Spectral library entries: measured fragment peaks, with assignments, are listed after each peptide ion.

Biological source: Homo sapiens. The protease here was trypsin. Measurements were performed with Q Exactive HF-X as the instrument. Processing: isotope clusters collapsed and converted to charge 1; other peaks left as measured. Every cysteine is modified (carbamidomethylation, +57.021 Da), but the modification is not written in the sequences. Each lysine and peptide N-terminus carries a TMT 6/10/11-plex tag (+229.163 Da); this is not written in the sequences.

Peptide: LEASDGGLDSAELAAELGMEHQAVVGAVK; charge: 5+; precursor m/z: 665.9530
(101.071 86) [immonium Q]
(102.055 124) [immonium E]
(104.053 37) [immonium M]
(110.072 182) [immonium H]
(120.081 223)
(136.076 233)
(143.118 82) [int. GL-CO]
(155.118 103)
(157.098 41) [int. VG]
(159.077 65) [int. AS]
(159.092 34)
(171.113 48) [int. GL]
(175.120 136)
(183.114 35)
(185.056 77) [int. SD-H2O]
(185.129 35) [int. LA]
(197.129 38)
(201.088 126) [int. EA]
(201.124 35) [int. LD-CO]
(203.067 52) [int. SD]
(203.122 210)
(205.118 39)
(215.140 62) [int. EL-CO]
(228.135 132) [int. GGL]
(229.119 55) [int. LD]
(230.078 42) [int. DGG]
(230.171 380) [tag ion]
(231.117 217)
(233.113 52)
(238.176 37) [y2^2]
(243.135 48) [int. EL]
(248.182 57)
(256.095 104)
(266.126 51) [int. HQ]
(288.120 68) [int. EAS]
(314.172 56) [int. AEL]
(315.261 46) [a1]
(325.188 36)
(330.185 54)
(343.162 41) [int. DGGL]
(343.256 138) [b1]
(372.190 58)
(376.277 985) [y1]
(403.148 53) [int. EASD]
(407.709 59)
(437.272 49)
(444.304 38) [a2]
(456.340 80)
(472.299 214) [b2]
(475.346 383) [y2]
(489.362 50)
(492.800 45)
(543.337 170) [b3]
(543.372 39)
(546.384 135) [y3]
(553.364 35)
(560.399 72)
(583.232 38)
(596.281 94)
(603.405 509) [y4]
(612.358 86) [b4-H2O]
(630.368 130) [b4]
(644.376 42)
(646.320 144)
(654.269 52)
(702.474 220) [y5]
(727.385 35) [b5-H2O]
(743.350 84)
(745.396 178) [b5]
(753.339 43)
(757.462 35)
(801.543 57) [y6]
(802.419 175) [b6]
(831.443 46) [a7]
(841.429 102) [b7-H2O]
(859.440 680) [b7]
(870.546 53)
(872.534 157)
(873.539 226)
(874.544 258)
(896.397 60)
(967.433 89)
(972.525 132) [b8]
(1002.602 90)
(1038.470 47)
(1069.541 38) [b9-H2O]
(1087.551 86) [b9]
(1101.671 110)
(1137.700 35) [y9]
(1156.575 62) [b10-H2O]
(1173.692 57)
(1174.584 36) [b10]
(1176.702 86)
(1227.613 60) [b11-H2O]
(1331.819 999)
(1374.668 64) [b12]
(1419.826 40)
(1520.875 46)
(1768.975 38)
(1839.012 43) [y16]
Confidence in the match: 0.99

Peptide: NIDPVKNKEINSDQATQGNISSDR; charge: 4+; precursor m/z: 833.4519
(101.071 30) [immonium Q]
(156.123 25)
(158.093 36) [y1-NH3]
(158.136 28)
(173.150 35)
(175.119 401) [y1]
(176.160 28)
(230.114 27) [int. TQ]
(230.171 320) [tag ion]
(273.120 27) [y2-NH3]
(316.219 32) [a1]
(344.214 170) [b1]
(360.152 22) [y3-NH3]
(377.179 39) [y3]
(429.303 45) [a2]
(447.184 27) [y4-NH3]
(457.298 78) [b2]
(464.211 137) [y4]
(500.340 31)
(572.326 999) [b3]
(577.296 51) [y5]
(691.338 50) [y6]
(748.361 288) [y7]
(768.448 22) [b5]
(785.970 22)
(858.408 32) [y8-H2O]
(859.392 60) [y8-NH3]
(876.420 148) [y8]
(977.468 222) [y9]
(1048.504 140) [y10]
(1125.709 38) [b6]
(1154.732 80) [int. PVKNKE]
(1159.539 96) [y11-NH3]
(1176.562 166) [y11]
(1239.746 24) [b7]
(1267.816 34)
(1291.585 31) [y12]
(1378.623 46) [y13]
(1381.858 46)
(1440.891 27)
(1492.662 53) [y14]
(1566.909 35)
(1569.011 21) [a8]
(1583.920 264)
(1597.006 43) [b8]
(1605.747 26) [y15]
(1683.999 39)
(1698.057 66) [a9]
(1711.976 96)
(1726.050 236) [b9]
(1755.021 21)
(1783.016 54)
(1798.053 24)
(1811.137 38) [a10]
(1839.134 75) [b10]
(1866.051 29)
(1884.073 24)
(1953.178 155) [b11]
(1981.091 39)
(1999.115 188)
(2012.217 40) [a12]
(2040.213 70) [b12]
(2057.233 27)
(2083.255 34)
(2126.170 58)
(2138.215 97) [b13-NH3]
(2155.239 888) [b13]
(2172.262 59)
(2198.213 22)
(2206.095 31) [y18]
(2255.300 155) [a14]
(2266.272 27) [b14-NH3]
(2283.297 471) [b14]
(2326.341 63) [a15]
(2337.317 37) [b15-NH3]
(2354.335 266) [b15]
(2411.372 72)
(2427.386 43) [a16]
(2437.370 151) [b16-H2O]
(2455.384 95) [b16]
(2498.279 26)
(2583.440 55) [b17]
(2585.335 90)
(2602.349 163)
(2605.355 76)
(2640.466 45) [b18]
(2737.475 30) [b19-NH3]
(2742.456 229) [y21-NH3]
(2754.507 69) [b19]
(2759.476 705) [y21]
(3003.539 26)
(3016.539 55)
(3021.551 31)
(3101.633 42)
(3139.639 52) [b23-NH3]
(3156.649 243)
(3174.672 542)
(3296.741 49)
(3313.774 356)
(3330.796 761) [precursor]
Confidence in the match: 0.99

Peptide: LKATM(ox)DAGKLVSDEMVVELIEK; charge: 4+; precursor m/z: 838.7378
(101.071 141)
(102.055 107) [immonium E]
(104.053 65) [immonium M]
(110.072 310)
(120.081 176)
(136.076 163)
(159.092 76)
(171.113 93)
(171.150 64)
(173.129 60)
(173.150 78)
(175.120 105)
(176.160 53)
(181.098 42)
(183.113 66)
(199.108 65)
(199.181 61)
(201.124 125)
(215.103 42)
(215.140 74)
(226.119 55)
(229.119 119)
(230.171 999) [tag ion]
(240.099 50)
(242.151 54)
(243.135 61)
(245.078 97)
(248.182 97)
(258.109 110)
(309.157 41)
(313.245 55)
(315.260 60) [a1]
(327.167 43)
(330.271 43)
(343.255 79) [b1]
(348.204 40)
(376.277 898) [y1]
(415.288 104)
(416.251 59)
(475.346 254)
(487.309 78) [y2-H2O]
(503.284 41)
(505.320 693) [y2]
(514.357 68)
(528.372 53) [int. GKL]
(560.305 229)
(585.394 49)
(586.378 52)
(603.405 130)
(618.405 483) [y3]
(627.441 68) [int. GKLV]
(657.357 87)
(672.519 84) [a2]
(700.514 41) [b2]
(704.453 50)
(728.489 40)
(731.489 272) [y4]
(742.448 84)
(770.442 216)
(801.506 263)
(842.521 55) [y5-H2O]
(857.474 298)
(860.532 261) [y5]
(871.512 42)
(872.600 49) [b4]
(902.554 53)
(952.550 70)
(959.601 160) [y6]
(970.560 106)
(1070.665 138) [b6-CH4SO]
(1134.662 89) [b6]
(1227.661 94)
(1378.780 42)
(1449.815 74)
(1528.986 97)
(1669.067 95) [b10-CH4SO]
(1675.964 201)
(1768.137 143) [b11-CH4SO]
(1813.066 40)
(1832.135 120) [b11]
(1970.196 422) [b13-CH4SO]
(2034.195 283) [b13]
(2071.244 123)
(2099.239 748) [b14-CH4SO]
(2135.244 99) [a14]
(2163.238 731) [b14]
(2202.284 108)
(2230.280 520) [b15-CH4SO]
(2266.281 63) [a15]
(2294.278 665) [b15]
(2301.347 53)
(2329.349 300) [b16-CH4SO]
(2392.344 75)
(2393.348 316) [b16]
(2428.421 66) [b17-CH4SO]
(2492.419 87) [b17]
(2513.376 117)
(2556.462 42)
(2621.455 82) [b18]
(3130.813 45)
Confidence in the match: 0.99